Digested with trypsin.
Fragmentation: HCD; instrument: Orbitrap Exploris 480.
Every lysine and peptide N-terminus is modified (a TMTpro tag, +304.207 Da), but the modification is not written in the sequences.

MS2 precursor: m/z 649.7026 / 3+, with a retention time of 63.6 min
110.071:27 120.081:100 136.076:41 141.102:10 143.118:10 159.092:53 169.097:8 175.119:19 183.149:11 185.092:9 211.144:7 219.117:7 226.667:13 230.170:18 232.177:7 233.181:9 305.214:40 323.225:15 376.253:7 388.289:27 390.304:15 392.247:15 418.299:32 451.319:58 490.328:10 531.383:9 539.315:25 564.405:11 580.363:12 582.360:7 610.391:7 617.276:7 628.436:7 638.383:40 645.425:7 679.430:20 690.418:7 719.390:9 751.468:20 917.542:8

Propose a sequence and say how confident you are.
SFVLPSWM(ox)VEK
Estimated probability: 0.99
Runners-up: nothing close

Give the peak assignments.
120.081  immonium F
159.092  immonium W
183.149  int. LP-CO
185.092  int. PS
211.144  int. LP
305.214  intact tag
392.247  b1
451.319  y1
539.315  b2
580.363  y2
610.391  a3
617.276  int. PSWM(ox)V
638.383  b3
679.430  y3
751.468  b4
917.542  b6-H2O